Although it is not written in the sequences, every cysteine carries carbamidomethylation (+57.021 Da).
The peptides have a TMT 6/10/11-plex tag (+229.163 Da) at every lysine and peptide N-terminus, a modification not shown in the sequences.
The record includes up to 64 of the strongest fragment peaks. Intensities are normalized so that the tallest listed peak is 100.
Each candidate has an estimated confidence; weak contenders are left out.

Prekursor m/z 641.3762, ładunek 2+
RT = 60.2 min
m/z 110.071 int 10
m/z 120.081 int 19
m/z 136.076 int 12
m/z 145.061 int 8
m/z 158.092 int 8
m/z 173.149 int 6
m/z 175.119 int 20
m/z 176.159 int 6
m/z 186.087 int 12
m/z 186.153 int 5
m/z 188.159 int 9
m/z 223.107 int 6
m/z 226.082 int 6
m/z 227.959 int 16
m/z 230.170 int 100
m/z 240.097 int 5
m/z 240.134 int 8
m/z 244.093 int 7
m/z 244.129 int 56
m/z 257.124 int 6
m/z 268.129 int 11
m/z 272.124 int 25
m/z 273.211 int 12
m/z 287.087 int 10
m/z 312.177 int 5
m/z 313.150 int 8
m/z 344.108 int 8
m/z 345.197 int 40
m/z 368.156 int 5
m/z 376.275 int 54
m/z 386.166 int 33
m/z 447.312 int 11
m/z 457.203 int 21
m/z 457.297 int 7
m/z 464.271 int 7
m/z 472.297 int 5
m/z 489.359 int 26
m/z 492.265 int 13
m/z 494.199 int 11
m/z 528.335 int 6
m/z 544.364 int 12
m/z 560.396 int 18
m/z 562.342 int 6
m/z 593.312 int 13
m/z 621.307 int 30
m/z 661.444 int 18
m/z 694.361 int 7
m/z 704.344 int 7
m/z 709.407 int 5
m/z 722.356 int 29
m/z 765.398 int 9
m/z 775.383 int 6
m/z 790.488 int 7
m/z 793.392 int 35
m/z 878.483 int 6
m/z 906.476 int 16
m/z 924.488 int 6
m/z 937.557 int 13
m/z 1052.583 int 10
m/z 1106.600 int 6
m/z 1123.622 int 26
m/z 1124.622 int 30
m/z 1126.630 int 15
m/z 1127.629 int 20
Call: DFETALK - secure, 99%
Formula: C53[13C]8H98N10[15N]2O17 | Theoretical neutral mass: 1280.7382 Da | Precursor error: -0.3 ppm | Explained intensity: 48% | Bonds covered: 6 of 6 | Protein match: Stress-induced-phosphoprotein 1 (Stip1, Q9VPN5) | Position in protein: 190-196 | Precursor neutral mass: 1280.738 Da
Labelled peaks: imm F = 120.081; whole tag = 230.170; b1 = 345.197; y1 = 376.275; a2 = 464.271; y2 = 489.359; b2 = 492.265; y3 = 560.396; a3 = 593.312; b3 = 621.307; y4 = 661.444; a4 = 694.361; b4-H2O = 704.344; b4 = 722.356; a5 = 765.398; b5-H2O = 775.383; y5 = 790.488; b5 = 793.392; a6 = 878.483; b6 = 906.476; y6 = 937.557

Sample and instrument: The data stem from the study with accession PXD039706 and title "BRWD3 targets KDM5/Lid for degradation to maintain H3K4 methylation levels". Species sampled: Drosophila melanogaster. Sample conditions: material: embryos; time: 18-24 h after egg laying; extract: anti-HA immunoprecipitation; mixed conditions: BRWD3-HA IP and Oregon-R control IP, 3 replicates each. Cleaved with trypsin. Note that the data were acquired on Orbitrap Fusion with HCD fragmentation.